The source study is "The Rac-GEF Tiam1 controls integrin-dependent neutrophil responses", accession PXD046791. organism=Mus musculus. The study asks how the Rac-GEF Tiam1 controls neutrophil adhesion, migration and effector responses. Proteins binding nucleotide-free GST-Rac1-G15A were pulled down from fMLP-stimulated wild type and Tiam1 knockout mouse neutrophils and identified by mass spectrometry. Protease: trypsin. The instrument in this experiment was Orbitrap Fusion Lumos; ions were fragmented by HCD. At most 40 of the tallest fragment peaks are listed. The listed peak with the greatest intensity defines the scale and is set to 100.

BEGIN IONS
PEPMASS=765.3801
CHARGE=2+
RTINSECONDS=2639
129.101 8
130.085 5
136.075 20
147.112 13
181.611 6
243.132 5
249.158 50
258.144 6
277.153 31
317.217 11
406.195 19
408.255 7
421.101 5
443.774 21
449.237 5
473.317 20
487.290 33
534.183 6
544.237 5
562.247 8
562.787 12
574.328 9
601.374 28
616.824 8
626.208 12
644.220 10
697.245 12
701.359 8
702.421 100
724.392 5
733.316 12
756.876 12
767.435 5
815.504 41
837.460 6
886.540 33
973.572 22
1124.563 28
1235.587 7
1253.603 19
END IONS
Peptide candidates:
  YLEC(triox)SALTQRGLK, probability 90%
Theoretical neutral mass: 1528.7555 Da | Backbone bonds with an ion: 10 of 12 | Precursor neutral mass: 1528.746 Da | Order not fixed by the main ion series: Y1-L2, G11-L12
Labelled peaks: y1-H2O at 129.101, y1-NH3 at 130.085, immonium Y at 136.075, y1 at 147.112, internal LE at 243.132, a2 at 249.158, b2 at 277.153, y3 at 317.217, b3 at 406.195, y7++ at 408.255, y8++ at 443.774, y4 at 473.317, y9++ at 487.290, y10++ at 562.787, y5 at 601.374, b5-H2O at 626.208, b5 at 644.220, b6-H2O at 697.245, y6 at 702.421, y7 at 815.504, y8 at 886.540, y9 at 973.572, y10 at 1124.563, y11-H2O at 1235.587, y11 at 1253.603